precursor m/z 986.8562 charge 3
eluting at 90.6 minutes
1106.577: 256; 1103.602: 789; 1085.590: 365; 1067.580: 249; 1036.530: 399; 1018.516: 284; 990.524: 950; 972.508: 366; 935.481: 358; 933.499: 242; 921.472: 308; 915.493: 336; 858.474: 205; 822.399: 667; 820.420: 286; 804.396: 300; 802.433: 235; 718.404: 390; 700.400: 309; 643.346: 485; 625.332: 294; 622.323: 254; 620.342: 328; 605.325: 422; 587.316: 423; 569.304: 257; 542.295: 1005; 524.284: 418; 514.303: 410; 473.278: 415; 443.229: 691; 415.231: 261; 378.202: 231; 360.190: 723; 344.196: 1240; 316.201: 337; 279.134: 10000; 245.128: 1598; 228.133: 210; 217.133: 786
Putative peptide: LAATTFISQGIPVYLFSDITPTPFVPY
Confidence: very likely
Modifications: none; Theoretical neutral mass: 2957.5466 Da; Error: +0.0 ppm; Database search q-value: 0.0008; Protein: PGM2 protein (PGM2, A6QQ11); Protein positions: 138-164; Protein's organism: Bos taurus; Observed mass: 2957.547 Da; Termini: one end was not made by the enzyme
Peak annotations:
279.134,y2 +PY
378.202,y3 +V
622.323,y5 +PF
820.420,y7 +PT
921.472,y8 +T
605.325,b6
718.404,b7 +I
933.499,b9 +SQ
990.524,b10 +G
1103.602,b11 +I
360.190,y3-H2O
587.316,b6-H2O
700.400,b7-H2O
915.493,b9-H2O
972.508,b10-H2O
1085.590,b11-H2O
217.133,int(PF-CO)
245.128,int(PF)
344.196,int(PFV)
443.229,int(PTPF)
473.278,int(IPVY)
542.295,int(PTPFV)
620.342,int(PVYLF)

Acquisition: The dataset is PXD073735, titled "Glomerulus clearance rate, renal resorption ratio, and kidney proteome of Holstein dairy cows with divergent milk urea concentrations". Biological source: Bos taurus. Protein cleavage by trypsin. Mass spectrometer used: Q Exactive HF.